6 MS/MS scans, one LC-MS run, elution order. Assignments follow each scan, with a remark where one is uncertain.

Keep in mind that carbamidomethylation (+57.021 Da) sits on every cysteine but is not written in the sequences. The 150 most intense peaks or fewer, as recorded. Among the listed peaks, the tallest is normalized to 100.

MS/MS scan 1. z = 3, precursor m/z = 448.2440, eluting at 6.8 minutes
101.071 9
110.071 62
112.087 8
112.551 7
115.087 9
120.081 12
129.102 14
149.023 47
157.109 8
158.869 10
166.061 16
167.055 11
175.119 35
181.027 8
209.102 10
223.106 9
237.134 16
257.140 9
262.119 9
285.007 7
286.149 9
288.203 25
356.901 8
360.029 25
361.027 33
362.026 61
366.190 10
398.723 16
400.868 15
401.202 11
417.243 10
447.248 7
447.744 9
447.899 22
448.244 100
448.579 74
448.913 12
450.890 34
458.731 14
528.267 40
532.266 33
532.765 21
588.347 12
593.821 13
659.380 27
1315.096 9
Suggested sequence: RREEQQVEIR (firm)
Precursor error: -0.8 ppm
Explained intensity: 36%
Peaks accounted for: 101.07 (imm. Q), 112.09 (imm. R-NH3), 157.11 (b(2) 2+), 175.12 (y(1)), 286.15 (b(4) 2+), 288.20 (y(2)), 417.24 (y(3)), 448.24 (precursor 3+), 448.58 (precursor 3+ 13C), 448.91 (precursor 3+ 13C2), 528.27 (b(8) 2+), 593.82 (y(9) 2+)

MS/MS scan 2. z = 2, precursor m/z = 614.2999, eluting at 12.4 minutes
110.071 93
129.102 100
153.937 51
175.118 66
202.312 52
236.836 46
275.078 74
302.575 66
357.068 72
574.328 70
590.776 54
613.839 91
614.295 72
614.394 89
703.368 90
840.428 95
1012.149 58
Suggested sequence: NCLHEAAISGR (firm)
Precursor error: +2.2 ppm
Explained intensity: 45%
Peaks accounted for: 110.07 (imm. H), 175.12 (y(1)), 275.08 (b(2)), 574.33 (y(6)), 614.30 (precursor 2+), 703.37 (y(7)), 840.43 (y(8))

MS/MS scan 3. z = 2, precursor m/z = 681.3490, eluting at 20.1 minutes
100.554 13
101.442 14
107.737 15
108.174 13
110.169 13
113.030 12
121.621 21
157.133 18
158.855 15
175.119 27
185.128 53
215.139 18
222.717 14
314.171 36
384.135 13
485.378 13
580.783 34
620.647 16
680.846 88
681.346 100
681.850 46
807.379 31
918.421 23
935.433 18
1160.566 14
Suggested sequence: LAELQSNAAETSK (good)
Precursor error: +0.0 ppm
Explained intensity: 53%
Peaks accounted for: 157.13 (a(2)), 185.13 (b(2)), 314.17 (b(3)), 580.78 (y(11)-NH3 2+), 681.35 (precursor 2+), 681.85 (precursor 2+ 13C), 807.38 (y(8)), 918.42 (y(9)-NH3), 935.43 (y(9))

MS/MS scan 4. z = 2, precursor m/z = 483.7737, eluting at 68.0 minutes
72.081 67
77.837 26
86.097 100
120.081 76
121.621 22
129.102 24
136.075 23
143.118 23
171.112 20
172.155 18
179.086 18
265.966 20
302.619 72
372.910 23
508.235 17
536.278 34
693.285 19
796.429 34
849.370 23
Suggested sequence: VAFIDFVR (fair)
Peaks accounted for: 72.08 (imm. V), 86.10 (imm. L/I), 120.08 (imm. F), 143.12 (a(2)), 171.11 (b(2)), 536.28 (y(4)), 796.43 (y(6))

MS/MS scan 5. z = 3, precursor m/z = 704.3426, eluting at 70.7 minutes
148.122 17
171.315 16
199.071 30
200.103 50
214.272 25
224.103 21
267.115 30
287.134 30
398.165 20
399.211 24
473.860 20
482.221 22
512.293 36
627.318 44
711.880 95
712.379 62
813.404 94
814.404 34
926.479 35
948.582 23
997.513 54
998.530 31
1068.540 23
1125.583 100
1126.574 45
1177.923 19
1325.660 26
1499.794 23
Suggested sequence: ESAQASDPSLGAALWDLSHR (good)
Precursor error: -0.9 ppm
Explained intensity: 70%
Peaks accounted for: 199.07 (b(2)-H2O), 200.10 (AQ internal), 287.13 (SAQ internal), 398.17 (b(4)-H2O), 399.21 (y(3)), 512.29 (y(4)), 627.32 (y(5)), 711.88 (y(13) 2+), 712.38 (y(13) 2+ 13C), 813.40 (y(6)), 814.40 (y(6) 13C), 926.48 (y(7)), 997.51 (y(8)), 1068.54 (y(9)), 1125.58 (y(10))

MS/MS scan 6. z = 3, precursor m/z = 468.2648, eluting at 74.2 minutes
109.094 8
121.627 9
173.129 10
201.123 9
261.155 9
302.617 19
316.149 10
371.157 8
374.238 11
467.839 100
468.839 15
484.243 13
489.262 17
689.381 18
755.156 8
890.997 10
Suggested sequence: SELTALVSIDLNK (good)
Precursor error: +0.8 ppm
Explained intensity: 36%
Peaks accounted for: 173.13 (SI-CO internal), 201.12 (SI internal), 261.16 (y(2)), 316.15 (SID internal), 374.24 (y(3)), 484.24 (b(5)-H2O), 489.26 (y(4)), 689.38 (y(6))

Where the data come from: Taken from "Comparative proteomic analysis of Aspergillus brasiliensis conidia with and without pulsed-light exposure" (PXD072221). Species sampled: Aspergillus brasiliensis CBS 101740. Recorded for this sample: strain: CBS 101740; material: conidia; treatment: untreated control; dose: 0 J/cm2. Proteins were subjected to digestion with trypsin. Note that the instrument was Q Exactive HF.